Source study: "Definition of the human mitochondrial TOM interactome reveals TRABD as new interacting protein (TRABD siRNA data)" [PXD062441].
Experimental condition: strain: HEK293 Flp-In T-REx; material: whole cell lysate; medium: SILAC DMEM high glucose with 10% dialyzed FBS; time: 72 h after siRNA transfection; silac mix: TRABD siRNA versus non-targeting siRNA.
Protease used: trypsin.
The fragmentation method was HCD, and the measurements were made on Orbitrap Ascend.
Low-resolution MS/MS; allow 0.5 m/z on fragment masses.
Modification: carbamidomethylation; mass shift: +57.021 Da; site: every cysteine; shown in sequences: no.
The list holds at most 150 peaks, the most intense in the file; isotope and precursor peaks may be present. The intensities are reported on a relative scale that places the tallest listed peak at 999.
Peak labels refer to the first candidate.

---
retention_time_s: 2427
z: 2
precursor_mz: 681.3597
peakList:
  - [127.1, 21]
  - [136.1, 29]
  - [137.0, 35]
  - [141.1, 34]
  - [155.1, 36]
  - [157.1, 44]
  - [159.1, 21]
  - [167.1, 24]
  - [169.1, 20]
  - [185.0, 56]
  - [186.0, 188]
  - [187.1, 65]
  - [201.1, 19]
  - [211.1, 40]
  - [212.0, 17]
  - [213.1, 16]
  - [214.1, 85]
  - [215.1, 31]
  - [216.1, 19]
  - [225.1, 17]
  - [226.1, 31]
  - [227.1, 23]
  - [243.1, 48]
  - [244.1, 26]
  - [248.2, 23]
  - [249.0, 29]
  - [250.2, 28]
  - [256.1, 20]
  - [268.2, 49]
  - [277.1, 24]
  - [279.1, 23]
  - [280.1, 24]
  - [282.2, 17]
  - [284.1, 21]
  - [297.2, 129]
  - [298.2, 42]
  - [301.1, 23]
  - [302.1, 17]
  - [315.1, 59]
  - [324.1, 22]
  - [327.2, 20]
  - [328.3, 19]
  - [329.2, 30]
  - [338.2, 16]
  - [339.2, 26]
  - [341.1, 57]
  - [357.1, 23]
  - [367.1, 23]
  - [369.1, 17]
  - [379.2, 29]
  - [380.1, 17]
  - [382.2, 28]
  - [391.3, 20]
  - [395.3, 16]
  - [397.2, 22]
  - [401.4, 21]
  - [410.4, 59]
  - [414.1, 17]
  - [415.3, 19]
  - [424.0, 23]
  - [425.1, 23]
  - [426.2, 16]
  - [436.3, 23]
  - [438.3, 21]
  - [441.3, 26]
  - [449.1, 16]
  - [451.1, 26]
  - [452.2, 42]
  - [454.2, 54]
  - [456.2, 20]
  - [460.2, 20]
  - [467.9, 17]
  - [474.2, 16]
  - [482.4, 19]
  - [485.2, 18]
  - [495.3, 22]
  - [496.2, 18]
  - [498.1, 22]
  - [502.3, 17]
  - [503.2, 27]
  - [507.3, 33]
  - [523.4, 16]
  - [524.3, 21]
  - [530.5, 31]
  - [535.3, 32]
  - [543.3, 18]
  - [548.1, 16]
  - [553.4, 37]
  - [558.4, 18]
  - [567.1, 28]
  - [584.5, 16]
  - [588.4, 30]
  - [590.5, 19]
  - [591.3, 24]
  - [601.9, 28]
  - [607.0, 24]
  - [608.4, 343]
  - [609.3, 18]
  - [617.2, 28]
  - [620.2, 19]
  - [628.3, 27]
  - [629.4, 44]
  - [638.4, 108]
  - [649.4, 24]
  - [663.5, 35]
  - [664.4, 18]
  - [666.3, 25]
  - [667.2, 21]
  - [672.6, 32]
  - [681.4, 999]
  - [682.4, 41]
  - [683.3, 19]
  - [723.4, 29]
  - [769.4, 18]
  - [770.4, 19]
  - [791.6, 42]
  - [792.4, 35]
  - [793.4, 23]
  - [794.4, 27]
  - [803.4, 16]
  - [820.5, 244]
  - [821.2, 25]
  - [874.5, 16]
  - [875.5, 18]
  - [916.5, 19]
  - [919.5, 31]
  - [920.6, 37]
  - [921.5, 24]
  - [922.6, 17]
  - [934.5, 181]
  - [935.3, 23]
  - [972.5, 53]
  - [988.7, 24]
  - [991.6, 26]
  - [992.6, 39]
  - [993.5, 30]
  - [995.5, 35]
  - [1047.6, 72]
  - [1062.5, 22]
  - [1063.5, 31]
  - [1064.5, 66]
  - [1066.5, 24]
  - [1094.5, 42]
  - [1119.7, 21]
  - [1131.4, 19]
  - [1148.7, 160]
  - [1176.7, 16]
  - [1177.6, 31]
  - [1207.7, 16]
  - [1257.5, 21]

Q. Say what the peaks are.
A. {"155.1": "y1 +K(+8)", "268.2": "y2 +I", "397.2": "y3 +E", "608.4": "y5 +PN", "723.4": "y6 +D", "820.5": "y7 +P", "934.5": "y8 +N", "1047.6": "y9 +L", "1148.7": "y10 +T", "214.1": "b2 +NV", "315.1": "b3 +T", "1094.5": "b10", "1207.7": "b11 +I", "137.0": "y1-H2O", "379.2": "y3-H2O", "591.3": "y5-NH3", "916.5": "y8-H2O", "297.2": "b3-H2O", "410.4": "b4-H2O", "186.0": "a2", "672.6": "precursor-H2O(2+)", "609.3": "y5 iso1", "935.3": "y8 iso1"}

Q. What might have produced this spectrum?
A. NVTLNPDPNEIK(+8)
Confidence in the match: high, 99%

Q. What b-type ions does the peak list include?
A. b2, b3, b10 and b11.